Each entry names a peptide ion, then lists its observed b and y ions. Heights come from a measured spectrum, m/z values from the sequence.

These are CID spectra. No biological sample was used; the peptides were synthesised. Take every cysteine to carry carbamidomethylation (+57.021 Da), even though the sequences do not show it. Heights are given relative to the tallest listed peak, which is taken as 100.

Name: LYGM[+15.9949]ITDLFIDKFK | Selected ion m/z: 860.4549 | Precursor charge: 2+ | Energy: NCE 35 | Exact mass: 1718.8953
277.155  6 = b2
294.181  9 = y2
334.176  8 = b3
422.276  21 = y3
455.773  1 = y7^2
481.212  13 = b4
513.287  5 = y8^2
537.303  24 = y4
563.811  5 = y9^2
594.296  13 = b5
620.353  10 = y10^2
650.387  26 = y5
693.871  19 = y11^2
695.343  10 = b6
713.868  10 = b12^2
722.381  100 = y12^2
787.402  12 = b13^2
797.456  49 = y6
803.913  43 = y13^2
810.370  57 = b7
910.540  97 = y7
923.454  12 = b8
1025.567  43 = y8
1070.523  15 = b9
1126.614  91 = y9
1183.607  12 = b10
1239.698  48 = y10
1298.634  19 = b11
1386.734  5 = y11
1426.729  8 = b12
1443.755  17 = y12
1573.797  9 = b13
END

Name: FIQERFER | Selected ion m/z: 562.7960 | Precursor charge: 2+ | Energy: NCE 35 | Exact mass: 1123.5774
175.119  28 = y1
261.160  11 = b2
304.162  37 = y2
368.690  2 = y5^2
389.218  9 = b3
432.720  17 = y6^2
451.230  20 = y3
489.262  8 = y7^2
518.261  8 = b4
607.331  21 = y4
674.362  14 = b5
736.374  3 = y5
821.430  8 = b6
864.432  6 = y6
950.473  100 = b7
977.516  2 = y7
END

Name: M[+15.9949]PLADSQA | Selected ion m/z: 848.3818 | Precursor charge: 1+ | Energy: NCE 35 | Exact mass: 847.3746
245.095  3 = b2
305.146  2 = y3
358.180  21 = b3
420.173  1 = y4
429.217  29 = b4
491.210  16 = y5
544.244  45 = b5
604.294  19 = y6
631.276  41 = b6
701.346  5 = y7
759.334  100 = b7
END

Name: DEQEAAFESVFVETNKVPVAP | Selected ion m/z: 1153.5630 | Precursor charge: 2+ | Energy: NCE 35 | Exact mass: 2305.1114
383.229  19 = y4
482.297  3 = y5
573.215  2 = b5
610.392  1 = y6
644.252  2 = b6
724.435  2 = y7
791.321  3 = b7
825.483  2 = y8
867.459  1 = y16^2
912.918  6 = b16^2
920.363  4 = b8
954.525  9 = y9
962.452  23 = b17^2
967.499  2 = y18^2
1007.395  2 = b9
1010.979  8 = b18^2
1031.528  2 = y19^2
1053.594  3 = y10
1060.513  30 = b19^2
1096.050  100 = y20^2
1106.464  3 = b10
1200.662  6 = y11
1253.532  4 = b11
1299.731  1 = y12
1352.600  8 = b12
1386.763  2 = y13
1481.643  3 = b13
1582.691  2 = b14
1662.874  2 = y15
1696.734  1 = b15
1824.829  3 = b16
1923.897  83 = b17
END